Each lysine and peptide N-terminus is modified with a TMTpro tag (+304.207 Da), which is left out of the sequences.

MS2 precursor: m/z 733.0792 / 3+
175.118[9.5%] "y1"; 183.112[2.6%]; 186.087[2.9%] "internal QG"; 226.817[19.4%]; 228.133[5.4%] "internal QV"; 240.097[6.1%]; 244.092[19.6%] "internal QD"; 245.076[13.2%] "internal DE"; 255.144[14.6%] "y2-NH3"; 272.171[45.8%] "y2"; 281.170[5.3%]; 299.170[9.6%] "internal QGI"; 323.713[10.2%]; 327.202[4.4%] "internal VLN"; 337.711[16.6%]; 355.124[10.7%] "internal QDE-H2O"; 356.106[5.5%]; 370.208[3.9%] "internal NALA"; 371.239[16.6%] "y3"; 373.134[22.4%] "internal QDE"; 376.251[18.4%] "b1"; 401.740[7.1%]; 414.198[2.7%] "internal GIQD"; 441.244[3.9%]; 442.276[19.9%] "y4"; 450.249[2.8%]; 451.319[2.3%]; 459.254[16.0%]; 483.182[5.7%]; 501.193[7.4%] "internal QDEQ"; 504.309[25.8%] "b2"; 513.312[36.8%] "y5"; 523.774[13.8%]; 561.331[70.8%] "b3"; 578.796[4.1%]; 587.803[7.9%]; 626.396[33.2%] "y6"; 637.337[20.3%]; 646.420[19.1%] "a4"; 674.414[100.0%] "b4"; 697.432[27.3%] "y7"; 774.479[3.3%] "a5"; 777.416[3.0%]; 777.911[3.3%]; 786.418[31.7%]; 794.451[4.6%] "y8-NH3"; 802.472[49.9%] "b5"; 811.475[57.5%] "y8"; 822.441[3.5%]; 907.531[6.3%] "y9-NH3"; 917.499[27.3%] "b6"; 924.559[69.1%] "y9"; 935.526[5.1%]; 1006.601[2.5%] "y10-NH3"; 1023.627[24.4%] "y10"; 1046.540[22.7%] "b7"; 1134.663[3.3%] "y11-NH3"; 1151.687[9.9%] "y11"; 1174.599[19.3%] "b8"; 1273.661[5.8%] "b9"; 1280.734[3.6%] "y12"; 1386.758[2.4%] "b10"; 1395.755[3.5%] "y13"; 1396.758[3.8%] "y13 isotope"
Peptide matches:
1. AQGIQDEQVLNALAAVPR | 99%
Molecular formula: C89[13C]7H162N26[15N]2O30
Calculated monoisotopic mass: 2196.2187 Da
Error: -1.3 ppm
Explained intensity: 81%
Bond coverage: 17 of 17
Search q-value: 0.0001
Neutral mass: 2196.216 Da

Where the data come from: Protease for the digest: trypsin. MS/MS acquired on Orbitrap Fusion Lumos.